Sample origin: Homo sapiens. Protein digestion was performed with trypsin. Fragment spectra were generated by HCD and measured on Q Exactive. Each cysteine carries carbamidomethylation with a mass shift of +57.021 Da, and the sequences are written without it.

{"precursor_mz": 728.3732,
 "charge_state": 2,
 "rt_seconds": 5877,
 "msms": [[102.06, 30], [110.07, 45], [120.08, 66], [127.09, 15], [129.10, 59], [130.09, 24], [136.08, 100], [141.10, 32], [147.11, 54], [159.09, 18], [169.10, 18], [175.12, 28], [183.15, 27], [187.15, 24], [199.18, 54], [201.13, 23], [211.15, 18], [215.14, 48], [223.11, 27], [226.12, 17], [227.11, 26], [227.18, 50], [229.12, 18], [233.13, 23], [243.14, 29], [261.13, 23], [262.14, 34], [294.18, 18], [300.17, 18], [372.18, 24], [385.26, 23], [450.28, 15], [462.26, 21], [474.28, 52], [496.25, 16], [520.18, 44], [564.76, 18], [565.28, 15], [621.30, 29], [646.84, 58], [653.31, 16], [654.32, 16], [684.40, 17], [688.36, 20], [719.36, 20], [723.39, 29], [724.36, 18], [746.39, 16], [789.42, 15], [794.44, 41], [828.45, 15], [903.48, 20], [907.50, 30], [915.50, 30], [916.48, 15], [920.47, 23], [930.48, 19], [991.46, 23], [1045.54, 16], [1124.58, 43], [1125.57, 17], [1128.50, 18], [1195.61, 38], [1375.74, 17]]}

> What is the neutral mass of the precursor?
Taking the proton mass 1.00728 off the m/z and then multiplying by 2 gives 1454.732 Da.

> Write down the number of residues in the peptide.
Its length is 13 residues.

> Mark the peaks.
147.11 = y1 +K; 262.14 = y2 +D; 462.26 = y4 +SI; 920.47 = y8; 1124.58 = y10 +GF; 1195.61 = y11 +A; 646.84 = y12++ +P; 261.13 = b2 +YP; 129.10 = y1-H2O; 130.09 = y1-NH3; 903.48 = y8-NH3; 233.13 = a2; 719.36 = parent-H2O++; 226.12 = int(PAG); 120.08 = Imm-F; 136.08 = Imm-Y

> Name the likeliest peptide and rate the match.
YPAGFMDVISIDK, 0.99

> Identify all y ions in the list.
y1, y2, y4, y8, y10, y11 and y12.